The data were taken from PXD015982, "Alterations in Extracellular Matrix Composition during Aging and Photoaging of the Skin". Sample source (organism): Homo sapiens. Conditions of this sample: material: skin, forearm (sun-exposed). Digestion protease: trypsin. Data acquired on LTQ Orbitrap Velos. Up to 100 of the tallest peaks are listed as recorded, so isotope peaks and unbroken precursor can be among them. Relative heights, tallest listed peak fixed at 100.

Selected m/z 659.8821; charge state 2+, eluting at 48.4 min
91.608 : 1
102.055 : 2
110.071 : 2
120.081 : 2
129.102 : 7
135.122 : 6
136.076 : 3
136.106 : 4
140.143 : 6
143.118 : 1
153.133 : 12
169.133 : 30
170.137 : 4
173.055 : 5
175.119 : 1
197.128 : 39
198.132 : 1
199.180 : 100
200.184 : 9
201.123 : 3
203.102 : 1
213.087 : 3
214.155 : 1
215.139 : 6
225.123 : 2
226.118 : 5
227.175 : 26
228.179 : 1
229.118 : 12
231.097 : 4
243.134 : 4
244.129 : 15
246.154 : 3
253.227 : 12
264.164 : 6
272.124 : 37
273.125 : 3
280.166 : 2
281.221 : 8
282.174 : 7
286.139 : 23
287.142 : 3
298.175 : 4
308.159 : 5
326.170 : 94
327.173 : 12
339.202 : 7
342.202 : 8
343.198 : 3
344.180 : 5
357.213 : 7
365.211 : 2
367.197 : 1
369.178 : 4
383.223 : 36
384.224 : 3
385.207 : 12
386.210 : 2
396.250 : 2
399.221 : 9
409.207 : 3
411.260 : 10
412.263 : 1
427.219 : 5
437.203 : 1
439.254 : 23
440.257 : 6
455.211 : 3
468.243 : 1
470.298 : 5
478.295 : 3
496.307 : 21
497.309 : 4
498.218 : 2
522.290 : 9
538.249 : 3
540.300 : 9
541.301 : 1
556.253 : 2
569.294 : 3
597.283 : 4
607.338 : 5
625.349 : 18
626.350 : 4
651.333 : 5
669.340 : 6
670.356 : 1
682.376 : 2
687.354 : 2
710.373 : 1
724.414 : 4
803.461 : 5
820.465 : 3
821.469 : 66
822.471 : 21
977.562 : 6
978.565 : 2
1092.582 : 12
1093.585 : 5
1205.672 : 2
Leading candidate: IIDGVPVEITEK(+6)
Confidence: 0.99
Elemental formula: C53[13C]6H101N13O20
Calculated mass: 1317.7487 Da
Precursor error: +0.7 ppm
Bonds covered: 11 of 11
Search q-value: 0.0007
Order taken from the database: none
Peaks accounted for: 102.055 immonium E; 135.122 y1-H2O; 136.106 y1-NH3; 153.133 y1; 169.133 int. VP-CO; 170.137 int. VP-CO 13C; 173.055 int. DG; 197.128 int. VP; 198.132 int. VP 13C; 199.180 a2; 200.184 a2 13C; 201.123 int. ID-CO; 203.102 int. TE-CO; 213.087 int. TE-H2O; 215.139 int. IT; 225.123 int. EI-H2O; 227.175 b2; 228.179 b2 13C; 229.118 int. ID; 231.097 int. TE; 243.134 int. EI; 264.164 y2-H2O; 272.124 int. DGV; 273.125 int. DGV 13C; 282.174 y2; 286.139 int. IDG; 287.142 int. IDG 13C; 308.159 int. PVE-H2O; 326.170 int. PVE; 327.173 int. PVE 13C; 342.202 b3; 344.180 int. EIT; 365.211 y3-H2O; 369.178 int. DGVP; 383.223 y3; 384.224 y3 13C; 385.207 int. IDGV; 386.210 int. IDGV 13C; 399.221 b4; 439.254 int. PVEI; 440.257 int. PVEI 13C; 478.295 y4-H2O; 496.307 y4; 497.309 y4 13C; 540.300 int. PVEIT; 541.301 int. PVEIT 13C; 607.338 y5-H2O; 625.349 y5; 626.350 y5 13C; 669.340 int. PVEITE; 724.414 y6; 803.461 y7-H2O; 821.469 y7; 822.471 y7 13C; 977.562 y9; 978.565 y9 13C; 1092.582 y10; 1093.585 y10 13C; 1205.672 y11